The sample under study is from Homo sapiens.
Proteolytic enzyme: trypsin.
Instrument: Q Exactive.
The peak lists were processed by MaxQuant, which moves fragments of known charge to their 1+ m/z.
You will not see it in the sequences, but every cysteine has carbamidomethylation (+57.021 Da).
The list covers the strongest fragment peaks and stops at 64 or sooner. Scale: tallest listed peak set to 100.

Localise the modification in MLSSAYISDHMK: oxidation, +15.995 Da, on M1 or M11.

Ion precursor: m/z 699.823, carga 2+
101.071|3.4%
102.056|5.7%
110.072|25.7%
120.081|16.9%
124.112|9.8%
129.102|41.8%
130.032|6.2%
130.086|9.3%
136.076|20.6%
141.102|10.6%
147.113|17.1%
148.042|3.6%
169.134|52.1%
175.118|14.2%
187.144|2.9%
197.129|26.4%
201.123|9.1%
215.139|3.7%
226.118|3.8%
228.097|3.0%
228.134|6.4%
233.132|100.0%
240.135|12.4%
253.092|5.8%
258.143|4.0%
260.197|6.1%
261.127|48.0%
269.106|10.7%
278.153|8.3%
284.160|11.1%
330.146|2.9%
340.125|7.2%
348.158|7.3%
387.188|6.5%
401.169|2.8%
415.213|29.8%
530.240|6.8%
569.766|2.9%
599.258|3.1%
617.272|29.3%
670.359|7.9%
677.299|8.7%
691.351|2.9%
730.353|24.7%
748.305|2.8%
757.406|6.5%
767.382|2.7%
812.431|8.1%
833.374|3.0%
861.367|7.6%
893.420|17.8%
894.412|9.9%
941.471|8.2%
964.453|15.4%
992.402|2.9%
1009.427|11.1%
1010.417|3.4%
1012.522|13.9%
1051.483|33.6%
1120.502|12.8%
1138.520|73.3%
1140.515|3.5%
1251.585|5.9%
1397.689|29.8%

The position is M1, as in M[Oxidation]LSSAYISDHMK. When tested against b(2) at 261.127, y(9) at 1051.483 and y(10) at 1138.520, the placement at M1 holds and the placement at M11 does not.

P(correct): 0.99
Marked peaks:
m/z 147.113: y(1)
m/z 278.153: y(2)
m/z 415.213: y(3)
m/z 530.240: y(4)
m/z 617.272: y(5)
m/z 730.353: y(6)
m/z 893.420: y(7)
m/z 964.453: y(8)
m/z 1051.483: y(9)
m/z 1138.520: y(10)
m/z 569.766: y(10)²⁺
m/z 261.127: b(2)
m/z 348.158: b(3)
m/z 129.102: y(1)-H2O
m/z 130.086: y(1)-NH3
m/z 599.258: y(5)-H2O
m/z 1120.502: y(10)-H2O
m/z 197.129: b(2)-CH4SO
m/z 284.160: b(3)-CH4SO
m/z 330.146: b(3)-H2O
m/z 233.132: a(2)
m/z 201.123: internal LS
m/z 253.092: internal DH
m/z 269.106: internal HM
m/z 340.125: internal SDH
m/z 110.072: immonium H
m/z 136.076: immonium Y